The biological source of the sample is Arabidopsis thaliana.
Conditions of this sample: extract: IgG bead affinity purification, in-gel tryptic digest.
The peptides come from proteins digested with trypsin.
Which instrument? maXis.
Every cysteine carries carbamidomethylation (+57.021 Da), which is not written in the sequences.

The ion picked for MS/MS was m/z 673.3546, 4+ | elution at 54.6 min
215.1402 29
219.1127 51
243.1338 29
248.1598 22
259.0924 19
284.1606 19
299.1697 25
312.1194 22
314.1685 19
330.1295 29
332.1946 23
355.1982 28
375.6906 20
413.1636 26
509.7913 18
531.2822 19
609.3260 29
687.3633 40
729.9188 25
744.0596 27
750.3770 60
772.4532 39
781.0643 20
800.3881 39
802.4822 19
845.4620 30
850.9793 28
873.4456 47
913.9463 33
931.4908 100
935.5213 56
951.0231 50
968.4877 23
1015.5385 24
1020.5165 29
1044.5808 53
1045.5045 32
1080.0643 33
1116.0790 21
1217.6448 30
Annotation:
248.1598,y2 +TK
750.3770,y7
375.6906,y7²⁺
1217.6448,y11
609.3260,y11²⁺
729.9188,y13²⁺ +LK
850.9793,y15²⁺ +EL
951.0231,y17²⁺ +AE
1015.5385,y18²⁺ +E
1080.0643,y19²⁺ +E
744.0596,y20³⁺ +A
219.1127,b2 +AF
332.1946,b3 +I
312.1194,int. EAE-H2O
314.1685,int. IEA
330.1295,int. EAE
355.1982,int. KEP
Candidate peptides:
1. AFIEAEEAEELLKPLKEPGNAYTK (90%)
Monoisotopic mass: 2689.3851 Da | Error: +1.6 ppm | Backbone bonds with an ion: 11 of 23 | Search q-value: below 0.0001 | Measured neutral mass: 2689.389 Da | Stretches of unproven order: A1-F2, A8-E9, E10-L11, L12-K13, P14-E17, P18-Y22, T23-K24